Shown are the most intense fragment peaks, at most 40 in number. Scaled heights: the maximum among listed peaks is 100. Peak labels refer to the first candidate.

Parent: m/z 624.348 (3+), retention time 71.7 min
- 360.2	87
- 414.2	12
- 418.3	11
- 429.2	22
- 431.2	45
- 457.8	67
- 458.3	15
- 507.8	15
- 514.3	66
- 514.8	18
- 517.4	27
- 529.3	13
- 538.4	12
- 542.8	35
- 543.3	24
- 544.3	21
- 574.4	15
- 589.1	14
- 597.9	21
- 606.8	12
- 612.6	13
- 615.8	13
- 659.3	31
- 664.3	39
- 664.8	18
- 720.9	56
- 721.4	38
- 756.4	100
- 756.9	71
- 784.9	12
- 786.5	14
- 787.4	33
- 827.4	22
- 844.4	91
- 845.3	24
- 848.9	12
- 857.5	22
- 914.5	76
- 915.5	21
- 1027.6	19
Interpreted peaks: 360.2 -> y3, 418.3 -> b1, 431.2 -> y4, 507.8 -> y10++, 514.3 -> b8++, 517.4 -> b2, 542.8 -> b9++, 544.3 -> y5, 574.4 -> b3, 597.9 -> b10-H2O++, 606.8 -> b10++, 659.3 -> y6, 664.3 -> b11++, 720.9 -> b12++, 756.4 -> b13++, 784.9 -> b14++, 786.5 -> b5, 787.4 -> y7, 827.4 -> y8-NH3, 844.4 -> y8, 845.3 -> y8 M+1, 848.9 -> b15++, 857.5 -> b6, 914.5 -> b7, 915.5 -> b7 M+1, 1027.6 -> b8
Candidate: [+304.2071]-LVGPDAGLGQDLAGQR (prob. 99%)
Mods: a TMTpro tag on the N-terminus; Chemical formula: C74[13C]7H136N22[15N]2O26; Calculated mass: 1870.0233 Da; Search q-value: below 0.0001; Source protein: Aspartate carbamoyltransferase (pyrB, A0A291Q455); Species: Streptomyces formicae; Observed mass: 1870.022 Da

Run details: The sample analysed here came from Streptomyces formicae. The digest was prepared with trypsin. Fragmentation: CID; instrument: Orbitrap Eclipse. Fragment m/z values are accurate only to about 0.5.